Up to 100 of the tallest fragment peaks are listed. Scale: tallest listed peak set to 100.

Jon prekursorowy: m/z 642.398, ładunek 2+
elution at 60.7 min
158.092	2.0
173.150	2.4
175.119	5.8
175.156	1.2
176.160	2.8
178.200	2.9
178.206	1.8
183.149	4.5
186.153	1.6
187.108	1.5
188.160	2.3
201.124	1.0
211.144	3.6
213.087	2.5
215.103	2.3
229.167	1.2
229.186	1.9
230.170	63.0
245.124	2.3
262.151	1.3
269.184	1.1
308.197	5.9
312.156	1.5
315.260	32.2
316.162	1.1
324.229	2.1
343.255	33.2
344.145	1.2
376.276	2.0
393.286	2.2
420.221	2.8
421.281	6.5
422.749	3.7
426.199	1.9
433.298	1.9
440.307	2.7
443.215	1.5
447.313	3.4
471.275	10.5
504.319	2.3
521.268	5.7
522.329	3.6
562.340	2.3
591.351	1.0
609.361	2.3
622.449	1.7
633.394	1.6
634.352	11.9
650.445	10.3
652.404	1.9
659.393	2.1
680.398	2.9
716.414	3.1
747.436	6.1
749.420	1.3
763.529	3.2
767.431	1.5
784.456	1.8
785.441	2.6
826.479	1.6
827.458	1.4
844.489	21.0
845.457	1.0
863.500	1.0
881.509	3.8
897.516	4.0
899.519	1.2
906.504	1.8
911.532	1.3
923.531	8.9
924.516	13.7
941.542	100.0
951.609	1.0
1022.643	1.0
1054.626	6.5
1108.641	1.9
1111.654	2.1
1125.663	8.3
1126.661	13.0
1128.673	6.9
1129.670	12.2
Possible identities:
- (tmt)-LPPILTSASR | 99%
Modified residues: a TMT 6/10/11-plex tag on the N-terminus | Elemental formula: C55[13C]4H103N14[15N]O16 | Intensity explained: 74% | Protein: Bifunctional coenzyme A synthase (Coasy, Q9DBL7) | Residues: 22-31 | Taxon: Mus musculus
Peak assignments: y9 941.542; cleaved tag 230.170; b1 343.255; a1 315.260; y8 844.489; y9-NH3 924.516; y6 634.352; y9++ 471.275; b4 650.445; y9-H2O 923.531; internal PPIL 421.281; y7 747.436; internal PPI 308.197; y1 175.119; y5 521.268; internal PI-CO 183.149; y8++ 422.749; internal PI 211.144; internal PPILT 522.329; b5 763.529; y4 420.221; b2 440.307; internal PPILTS 609.361; y2-NH3 245.124; internal PIL 324.229; y1-NH3 158.092; a4 622.449; y8-H2O 826.479; precursor-H2O++ 633.394; y8-NH3 827.458; y2 262.151; y3-NH3 316.162; b7 951.609; b8 1022.643

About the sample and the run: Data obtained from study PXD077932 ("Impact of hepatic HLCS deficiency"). Sample organism: Mus musculus. For digestion, trypsin was used. Run on Orbitrap Fusion Lumos, fragmented with HCD.